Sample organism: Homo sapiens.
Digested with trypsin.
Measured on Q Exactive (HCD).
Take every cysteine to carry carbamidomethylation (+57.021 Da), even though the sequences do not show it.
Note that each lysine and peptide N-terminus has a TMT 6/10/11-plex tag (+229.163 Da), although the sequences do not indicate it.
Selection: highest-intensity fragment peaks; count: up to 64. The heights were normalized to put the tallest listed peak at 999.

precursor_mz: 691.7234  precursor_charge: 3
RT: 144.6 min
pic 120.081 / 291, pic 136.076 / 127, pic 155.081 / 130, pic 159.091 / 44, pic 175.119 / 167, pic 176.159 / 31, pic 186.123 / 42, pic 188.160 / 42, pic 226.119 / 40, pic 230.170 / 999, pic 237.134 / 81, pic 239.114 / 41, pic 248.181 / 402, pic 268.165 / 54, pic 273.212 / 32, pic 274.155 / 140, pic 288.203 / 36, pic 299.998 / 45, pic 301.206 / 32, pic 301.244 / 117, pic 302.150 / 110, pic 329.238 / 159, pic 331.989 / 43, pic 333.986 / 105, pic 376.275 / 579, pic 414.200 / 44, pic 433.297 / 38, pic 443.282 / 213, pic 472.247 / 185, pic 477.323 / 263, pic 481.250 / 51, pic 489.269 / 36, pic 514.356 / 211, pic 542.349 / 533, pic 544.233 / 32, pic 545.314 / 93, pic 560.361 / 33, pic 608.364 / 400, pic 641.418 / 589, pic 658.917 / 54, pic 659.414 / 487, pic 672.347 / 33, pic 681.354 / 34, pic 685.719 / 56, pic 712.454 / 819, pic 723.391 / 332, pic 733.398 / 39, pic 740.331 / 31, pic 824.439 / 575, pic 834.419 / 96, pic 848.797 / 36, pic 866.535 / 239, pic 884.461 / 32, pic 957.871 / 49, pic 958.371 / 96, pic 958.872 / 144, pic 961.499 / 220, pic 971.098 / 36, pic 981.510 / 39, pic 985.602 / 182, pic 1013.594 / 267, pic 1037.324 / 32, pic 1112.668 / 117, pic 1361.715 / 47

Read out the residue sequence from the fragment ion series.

Charge 3+ and m/z 691.7234 put the neutral mass of the precursor at 2072.148 Da.

y-ion ladder, read starting at the C-terminus, from H2O plus a proton (19.018):
y1 376.275: +357.257 = K(+229.16)
y2 477.323: +101.048 = T
y3 608.364: +131.041 = M
y4 723.391: +115.027 = D
y5 824.439: +101.048 = T
y6 961.499: +137.060 = H
y(n) 1361.715: +400.216 = an open gap
What remains between the final y ion and the whole peptide (MH+)? 711.44 = an open gap

The b series is read from the N-terminus and starts from a proton (1.007):
b1 329.238: +328.231 = V with the terminal +229.16
b2 443.282: +114.044 = N
b3 542.349: +99.067 = V
b4 641.418: +99.069 = V
b5 712.454: +71.036 = A
b7 866.535: +154.081 = a mass that would fit G + P
b8 1013.594: +147.059 = F
b9 1112.668: +99.074 = V

Sequence with mass gaps: VNVVA{154.081}FVHTDMTK.

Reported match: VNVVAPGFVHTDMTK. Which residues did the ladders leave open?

- PG: calculated 154.074, observed 154.081
Whole peptide: calculated 2072.149 Da, measured 2072.148.

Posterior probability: 99%
Interpreted peaks: 120.081 [imm. F], 155.081 [PG internal], 226.119 [APG internal], 230.170 [whole tag], 237.134 [VH internal], 239.114 [HT internal], 268.165 [VAP internal], 301.244 [a(1)], 302.150 [PGF internal], 329.238 [b(1)], 376.275 [y(1)], 443.282 [b(2)], 472.247 [y(6)-H2O^2+], 477.323 [y(2)], 481.250 [y(6)^2+], 514.356 [a(3)], 542.349 [b(3)], 608.364 [y(3)], 641.418 [b(4)], 672.347 [y(10)-H2O^2+], 681.354 [y(10)^2+], 685.719 [prec-H2O^3+], 712.454 [b(5)], 723.391 [y(4)], 733.398 [b(12)^2+], 824.439 [y(5)], 866.535 [b(7)], 961.499 [y(6)], 985.602 [a(8)], 1013.594 [b(8)], 1112.668 [b(9)], 1361.715 [y(10)]